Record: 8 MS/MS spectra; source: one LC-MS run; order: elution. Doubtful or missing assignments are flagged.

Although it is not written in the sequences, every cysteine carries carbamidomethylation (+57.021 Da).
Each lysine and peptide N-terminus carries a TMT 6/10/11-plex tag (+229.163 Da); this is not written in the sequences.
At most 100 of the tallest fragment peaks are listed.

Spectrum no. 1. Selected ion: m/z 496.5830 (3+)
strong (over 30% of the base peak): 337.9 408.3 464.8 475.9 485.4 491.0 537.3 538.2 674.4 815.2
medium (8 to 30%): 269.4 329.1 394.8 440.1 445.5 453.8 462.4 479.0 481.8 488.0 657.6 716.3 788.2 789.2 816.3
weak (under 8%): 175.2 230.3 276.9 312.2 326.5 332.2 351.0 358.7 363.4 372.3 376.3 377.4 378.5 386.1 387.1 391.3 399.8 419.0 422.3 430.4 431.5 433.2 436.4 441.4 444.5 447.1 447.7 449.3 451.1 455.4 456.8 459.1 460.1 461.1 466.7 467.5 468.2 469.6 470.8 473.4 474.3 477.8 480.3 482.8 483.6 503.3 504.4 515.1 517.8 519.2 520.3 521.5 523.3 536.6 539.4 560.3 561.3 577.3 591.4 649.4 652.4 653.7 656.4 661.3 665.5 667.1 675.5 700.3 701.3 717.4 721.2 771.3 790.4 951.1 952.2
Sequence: SWGNNYPQHR
Probability correct: 99%
Alternatives: none
Annotation:
- 175.2: y1
- 269.4: y4(2+)
- 312.2: y2
- 329.1: y8(3+)
- 337.9: b4(2+)
- 394.8: b5(2+)
- 440.1: y3
- 464.8: y7(2+)
- 475.9: b6(2+)
- 503.3: b2
- 537.3: y4
- 538.2: y4 iso1
- 560.3: b3
- 657.6: b9(2+)
- 674.4: b4
- 675.5: b4 iso1
- 700.3: y5
- 788.2: b5
- 789.2: b5 iso1

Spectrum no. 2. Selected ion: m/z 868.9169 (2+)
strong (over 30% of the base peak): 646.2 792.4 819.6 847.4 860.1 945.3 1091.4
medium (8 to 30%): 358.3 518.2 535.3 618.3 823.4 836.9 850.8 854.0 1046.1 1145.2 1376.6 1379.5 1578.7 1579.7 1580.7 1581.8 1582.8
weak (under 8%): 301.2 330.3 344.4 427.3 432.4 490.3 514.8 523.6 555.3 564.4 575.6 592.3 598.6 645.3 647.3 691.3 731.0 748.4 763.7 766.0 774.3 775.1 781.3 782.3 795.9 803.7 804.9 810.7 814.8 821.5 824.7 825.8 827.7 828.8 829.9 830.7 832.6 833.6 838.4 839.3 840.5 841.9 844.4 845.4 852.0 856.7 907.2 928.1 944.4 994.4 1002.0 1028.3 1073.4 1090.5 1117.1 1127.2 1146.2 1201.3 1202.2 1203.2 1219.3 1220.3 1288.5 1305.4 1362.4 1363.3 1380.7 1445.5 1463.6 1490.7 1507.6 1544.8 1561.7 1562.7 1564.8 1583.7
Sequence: QCQPSDTVCASVR
Probability correct: 99%
Alternatives: none
Annotation:
- 358.3: b1
- 490.3: a2
- 518.2: b2
- 592.3: y5
- 618.3: a3
- 646.2: b3
- 647.3: b3 iso1
- 691.3: y6
- 774.3: y7-18
- 792.4: y7
- 860.1: parent-18(2+)
- 945.3: b6
- 994.4: y9
- 1028.3: b7-18
- 1073.4: y10-18
- 1091.4: y10
- 1288.5: b9-17
- 1305.4: b9
- 1376.6: b10
- 1379.5: y12
- 1380.7: y12 iso1
- 1445.5: b11-18
- 1463.6: b11
- 1562.7: b12

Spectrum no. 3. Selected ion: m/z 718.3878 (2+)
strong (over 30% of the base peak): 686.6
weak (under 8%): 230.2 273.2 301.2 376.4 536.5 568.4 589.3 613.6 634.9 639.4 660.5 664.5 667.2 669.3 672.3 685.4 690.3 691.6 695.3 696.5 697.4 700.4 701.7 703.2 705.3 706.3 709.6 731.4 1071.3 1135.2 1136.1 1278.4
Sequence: APGM(+15.99)EPTMK
Probability correct: 85%
Alternatives: none
Annotation:
- 301.2: b1
- 568.4: y8(2+)
- 703.2: a5
- 705.3: y4
- 706.3: y4 iso1
- 709.6: parent-18(2+)
- 731.4: b5

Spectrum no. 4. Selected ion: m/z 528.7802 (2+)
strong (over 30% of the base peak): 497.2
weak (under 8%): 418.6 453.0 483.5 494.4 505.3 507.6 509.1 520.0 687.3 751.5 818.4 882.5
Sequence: GM(+15.99)GFLMR
Probability correct: 70%
Alternatives: GMGFLM(+15.99)R (20%)
Annotation (best match):
- 520.0: parent-18(2+)

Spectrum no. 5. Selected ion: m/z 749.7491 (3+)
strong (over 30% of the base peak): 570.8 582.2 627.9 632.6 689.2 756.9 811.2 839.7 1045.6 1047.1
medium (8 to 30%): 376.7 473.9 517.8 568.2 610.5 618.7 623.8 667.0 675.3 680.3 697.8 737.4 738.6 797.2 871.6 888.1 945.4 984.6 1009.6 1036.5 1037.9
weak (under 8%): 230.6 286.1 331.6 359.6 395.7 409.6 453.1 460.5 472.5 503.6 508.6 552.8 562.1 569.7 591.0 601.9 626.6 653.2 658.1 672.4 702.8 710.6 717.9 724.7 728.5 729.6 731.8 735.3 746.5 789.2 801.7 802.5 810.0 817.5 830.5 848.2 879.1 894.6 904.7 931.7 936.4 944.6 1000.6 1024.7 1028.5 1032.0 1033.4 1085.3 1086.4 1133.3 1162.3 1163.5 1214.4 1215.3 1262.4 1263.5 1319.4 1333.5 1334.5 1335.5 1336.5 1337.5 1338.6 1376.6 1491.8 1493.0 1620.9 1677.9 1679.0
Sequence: ETKSEETLDEGPPK
Probability correct: 99%
Alternatives: none
Annotation:
- 286.1: y3(2+)
- 331.6: a1
- 376.7: y1
- 409.6: b3(2+)
- 453.1: b4(2+)
- 460.5: b2
- 570.8: y3
- 582.2: b6(2+)
- 623.8: b7-18(2+)
- 627.9: y4
- 632.6: b7(2+)
- 680.3: b8-18(2+)
- 689.2: b8(2+)
- 756.9: y5
- 811.2: b10(2+)
- 839.7: b11(2+)
- 871.6: y6
- 888.1: b12(2+)
- 904.7: b4
- 945.4: y13(2+)

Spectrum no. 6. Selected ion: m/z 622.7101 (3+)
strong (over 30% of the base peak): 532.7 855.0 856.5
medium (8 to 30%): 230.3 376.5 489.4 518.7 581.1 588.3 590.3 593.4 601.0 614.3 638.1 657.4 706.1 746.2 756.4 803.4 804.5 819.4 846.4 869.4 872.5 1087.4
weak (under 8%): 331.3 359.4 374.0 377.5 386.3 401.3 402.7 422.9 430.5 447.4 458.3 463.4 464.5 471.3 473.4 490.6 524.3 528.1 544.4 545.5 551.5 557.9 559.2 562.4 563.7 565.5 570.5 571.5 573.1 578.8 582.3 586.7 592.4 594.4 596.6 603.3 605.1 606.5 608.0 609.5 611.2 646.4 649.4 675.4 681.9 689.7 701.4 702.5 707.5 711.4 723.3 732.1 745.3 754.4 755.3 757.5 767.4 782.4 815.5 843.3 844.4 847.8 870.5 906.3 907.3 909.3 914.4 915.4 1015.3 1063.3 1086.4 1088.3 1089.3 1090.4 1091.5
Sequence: FSEIKPGCLK
Probability correct: 99%
Alternatives: none
Annotation:
- 376.5: y1
- 377.5: y1 iso1
- 471.3: y2-18
- 489.4: y2
- 490.6: y2 iso1
- 532.7: b5(2+)
- 581.1: y6(2+) or b6(2+)
- 593.4: b3
- 594.4: b3 iso1
- 649.4: y3
- 746.2: b9(2+)
- 803.4: y5
- 804.5: y5 iso1

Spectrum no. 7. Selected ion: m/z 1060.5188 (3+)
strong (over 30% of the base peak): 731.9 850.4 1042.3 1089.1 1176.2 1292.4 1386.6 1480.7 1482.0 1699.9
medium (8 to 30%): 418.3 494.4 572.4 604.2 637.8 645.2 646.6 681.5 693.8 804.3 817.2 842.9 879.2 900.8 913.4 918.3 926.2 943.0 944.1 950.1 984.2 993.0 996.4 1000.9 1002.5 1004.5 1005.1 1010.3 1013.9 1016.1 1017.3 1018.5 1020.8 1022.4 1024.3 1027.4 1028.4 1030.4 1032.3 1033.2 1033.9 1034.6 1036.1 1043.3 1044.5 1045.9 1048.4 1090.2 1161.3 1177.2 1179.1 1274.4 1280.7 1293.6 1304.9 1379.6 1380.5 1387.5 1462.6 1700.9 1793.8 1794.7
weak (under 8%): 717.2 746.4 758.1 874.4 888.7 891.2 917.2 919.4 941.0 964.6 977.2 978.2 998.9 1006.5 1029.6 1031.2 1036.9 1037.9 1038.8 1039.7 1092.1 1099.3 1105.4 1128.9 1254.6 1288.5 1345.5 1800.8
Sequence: NSVDTATSSSLSTPSEPLSPTSSLGEERN
Probability correct: 99%
Alternatives: none
Annotation:
- 418.3: y3
- 604.2: y5
- 645.2: b4
- 693.8: y13(2+)
- 717.2: y6
- 746.4: b5
- 804.3: y7
- 817.2: b6
- 850.4: y16(2+)
- 874.4: y8-17
- 891.2: y8
- 900.8: y17(2+)
- 918.3: b7
- 919.4: b7 iso1
- 1000.9: y19(2+)
- 1002.5: b18(2+)
- 1044.5: y20(2+)
- 1045.9: b19(2+)
- 1089.1: y10
- 1090.2: y10 iso1
- 1176.2: y11
- 1177.2: y11 iso1
- 1274.4: b11-18
- 1288.5: b24(2+)
- 1292.4: b11
- 1293.6: b11 iso1
- 1379.6: b12
- 1380.5: b12 iso1
- 1386.6: y13
- 1387.5: y13 iso1
- 1462.6: b13-18
- 1480.7: b13
- 1699.9: y16
- 1700.9: y16 iso1
- 1793.8: b16
- 1794.7: b16 iso1
- 1800.8: y17

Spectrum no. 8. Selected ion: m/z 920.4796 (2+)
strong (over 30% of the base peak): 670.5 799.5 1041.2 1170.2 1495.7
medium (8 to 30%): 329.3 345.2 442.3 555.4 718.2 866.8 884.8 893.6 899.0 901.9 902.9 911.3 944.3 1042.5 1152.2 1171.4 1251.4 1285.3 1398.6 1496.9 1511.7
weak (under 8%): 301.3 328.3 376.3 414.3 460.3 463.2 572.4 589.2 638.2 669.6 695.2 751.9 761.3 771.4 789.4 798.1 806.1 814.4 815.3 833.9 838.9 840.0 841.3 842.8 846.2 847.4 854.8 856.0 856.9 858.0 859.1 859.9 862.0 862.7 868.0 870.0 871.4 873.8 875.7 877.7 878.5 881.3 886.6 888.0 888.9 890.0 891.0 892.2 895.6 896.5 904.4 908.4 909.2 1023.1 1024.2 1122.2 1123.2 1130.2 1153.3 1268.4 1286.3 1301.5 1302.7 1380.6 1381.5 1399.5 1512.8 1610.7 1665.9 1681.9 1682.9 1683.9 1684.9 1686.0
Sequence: VLLDEPPEEEDGLR
Probability correct: 99%
Alternatives: none
Annotation:
- 301.3: a1
- 328.3: y3-17
- 329.3: b1
- 345.2: y3
- 414.3: a2
- 442.3: b2
- 460.3: y4
- 555.4: b3
- 589.2: y5
- 670.5: b4
- 718.2: y6
- 771.4: a5
- 799.5: b5
- 847.4: y7
- 878.5: b6-18
- 896.5: b6
- 911.3: parent-18(2+)
- 944.3: y8
- 1398.6: y12
- 1399.5: y12 iso1
- 1495.7: b11
- 1496.9: b11 iso1
- 1511.7: y13
- 1512.8: y13 iso1
- 1665.9: b13

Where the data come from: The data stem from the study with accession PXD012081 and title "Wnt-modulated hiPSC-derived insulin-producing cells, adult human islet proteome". The material is from Homo sapiens. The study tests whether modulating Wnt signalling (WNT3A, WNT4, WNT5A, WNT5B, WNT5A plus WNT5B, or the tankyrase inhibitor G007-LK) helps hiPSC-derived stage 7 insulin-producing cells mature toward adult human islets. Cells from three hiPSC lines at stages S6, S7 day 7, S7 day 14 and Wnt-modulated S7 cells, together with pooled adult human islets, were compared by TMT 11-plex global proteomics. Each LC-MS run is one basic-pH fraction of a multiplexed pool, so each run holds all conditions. The sample: run type: fraction series; material: hiPSC-derived pancreatic endocrine cells and adult pancreatic islets (mixed in TMT pool); extract: basic pH reversed-phase peptide fraction. The peptides come from proteins digested with trypsin. Fragment spectra were generated by CID and measured on Orbitrap Fusion. Expect fragment mass errors of up to 0.5 m/z.